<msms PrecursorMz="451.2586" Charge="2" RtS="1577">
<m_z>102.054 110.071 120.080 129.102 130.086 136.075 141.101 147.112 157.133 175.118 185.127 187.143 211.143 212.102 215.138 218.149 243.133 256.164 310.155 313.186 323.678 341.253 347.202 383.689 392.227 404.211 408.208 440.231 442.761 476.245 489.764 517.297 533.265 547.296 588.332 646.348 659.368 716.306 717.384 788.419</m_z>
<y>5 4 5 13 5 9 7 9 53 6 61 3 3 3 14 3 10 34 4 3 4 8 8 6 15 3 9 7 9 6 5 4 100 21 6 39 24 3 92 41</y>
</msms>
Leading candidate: LAAIGEATR
Posterior probability: 0.99
Competing matches: n/a
Modified residues: none | Precursor mass error: -0.3 ppm | Matched intensity: 68% | Cleavages seen: 7 of 8 | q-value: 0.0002 | Organism: Homo sapiens | Neutral mass: 900.503 Da | Stretches of unproven order: A7-T8
Labelled peaks: Imm-E 102.05, a2 157.13, y1 175.12, b2 185.13, b3 256.16, internal-AAIG 313.19, y6^2 323.68, y3 347.20, y4 476.25, y5 533.27, y6 646.35, y7 717.38, y8 788.42

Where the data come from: Species of origin: Homo sapiens. Proteins were digested with trypsin. The spectra come from Orbitrap Fusion Lumos, and fragmentation was by HCD.